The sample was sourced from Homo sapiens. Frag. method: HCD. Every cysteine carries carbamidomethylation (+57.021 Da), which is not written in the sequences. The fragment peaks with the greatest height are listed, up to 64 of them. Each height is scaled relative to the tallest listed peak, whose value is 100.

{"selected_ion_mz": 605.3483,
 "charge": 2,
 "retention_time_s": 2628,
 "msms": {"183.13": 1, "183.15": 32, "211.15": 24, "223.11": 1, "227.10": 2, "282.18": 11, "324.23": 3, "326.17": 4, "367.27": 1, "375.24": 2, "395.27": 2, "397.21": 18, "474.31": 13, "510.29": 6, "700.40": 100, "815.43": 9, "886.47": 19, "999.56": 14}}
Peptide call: LPLADPEVVTR
Reliability: confident
Mods: none
Formula: C54H92N14O17
Monoisotopic mass: 1208.6765 Da
Bond coverage: 6 of 10
Protein's organism: Homo sapiens
Neutral mass: 1208.682 Da
Interpreted peaks: 375.24 [y3+] | 474.31 [y4+] | 700.40 [y6+] | 815.43 [y7+] | 886.47 [y8+] | 999.56 [y9+] | 211.15 [b2+] | 324.23 [b3+] | 395.27 [b4+] | 510.29 [b5+] | 183.15 [a2+] | 367.27 [a4+] | 227.10 [internal-PE] | 282.18 [internal-PLA] | 326.17 [internal-PEV] | 397.21 [internal-PLAD]